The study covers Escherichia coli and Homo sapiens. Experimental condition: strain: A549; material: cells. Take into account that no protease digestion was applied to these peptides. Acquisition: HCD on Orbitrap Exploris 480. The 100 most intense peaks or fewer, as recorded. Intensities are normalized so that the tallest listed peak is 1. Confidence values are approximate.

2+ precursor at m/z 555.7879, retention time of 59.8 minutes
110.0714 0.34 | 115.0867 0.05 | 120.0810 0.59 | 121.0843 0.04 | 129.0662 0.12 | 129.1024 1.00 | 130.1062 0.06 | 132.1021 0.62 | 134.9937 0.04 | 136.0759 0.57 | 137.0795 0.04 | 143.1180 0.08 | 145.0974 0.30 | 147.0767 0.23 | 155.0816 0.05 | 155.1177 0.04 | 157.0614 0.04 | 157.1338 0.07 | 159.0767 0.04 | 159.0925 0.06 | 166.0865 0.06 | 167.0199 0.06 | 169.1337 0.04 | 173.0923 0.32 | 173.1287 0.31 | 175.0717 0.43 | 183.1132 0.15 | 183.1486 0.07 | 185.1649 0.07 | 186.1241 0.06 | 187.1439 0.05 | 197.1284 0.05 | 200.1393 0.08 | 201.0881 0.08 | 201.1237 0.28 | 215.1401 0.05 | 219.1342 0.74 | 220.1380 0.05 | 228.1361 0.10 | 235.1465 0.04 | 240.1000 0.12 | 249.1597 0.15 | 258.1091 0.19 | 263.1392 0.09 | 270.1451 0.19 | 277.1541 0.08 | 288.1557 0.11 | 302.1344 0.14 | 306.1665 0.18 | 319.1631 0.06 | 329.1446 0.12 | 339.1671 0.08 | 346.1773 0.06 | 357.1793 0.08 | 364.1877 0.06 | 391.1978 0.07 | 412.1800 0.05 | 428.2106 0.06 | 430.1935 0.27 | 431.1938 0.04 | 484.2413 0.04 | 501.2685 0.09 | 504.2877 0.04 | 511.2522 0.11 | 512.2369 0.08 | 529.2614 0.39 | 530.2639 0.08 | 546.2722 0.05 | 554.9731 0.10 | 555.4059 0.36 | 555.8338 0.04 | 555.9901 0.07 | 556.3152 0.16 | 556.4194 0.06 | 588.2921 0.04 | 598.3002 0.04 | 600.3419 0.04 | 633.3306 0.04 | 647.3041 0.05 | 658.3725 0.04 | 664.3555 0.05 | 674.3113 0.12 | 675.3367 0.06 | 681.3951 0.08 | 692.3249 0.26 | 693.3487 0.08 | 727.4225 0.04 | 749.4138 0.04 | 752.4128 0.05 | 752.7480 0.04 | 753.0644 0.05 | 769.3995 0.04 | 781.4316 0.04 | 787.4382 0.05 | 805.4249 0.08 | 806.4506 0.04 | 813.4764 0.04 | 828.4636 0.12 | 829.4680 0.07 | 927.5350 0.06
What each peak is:
132.1021  y1
219.1342  y2
306.1665  y3
173.0923  b2
302.1344  b3
430.1935  b4
529.2614  b5
692.3249  b6
201.1237  y2-H2O
288.1557  y3-H2O
155.0816  b2-H2O
412.1800  b4-H2O
511.2522  b5-H2O
512.2369  b5-NH3
674.3113  b6-H2O
145.0974  a2
501.2685  a5
329.1446  internal-AEQ
339.1671  internal-EQV-H2O
346.1773  internal-YIS-H2O
357.1793  internal-EQV
364.1877  internal-YIS
391.1978  internal-QVY
136.0759  immonium Y
137.0795  immonium Y iso1
220.1380  y2 iso1
431.1938  b4 iso1
530.2639  b5 iso1
Candidate: TAEQVYISSL
Estimated probability: 99%
Modified residues: none; Chemical formula: C49H79N11O18; Explained intensity: 41%; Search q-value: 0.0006; Protein's organism: Homo sapiens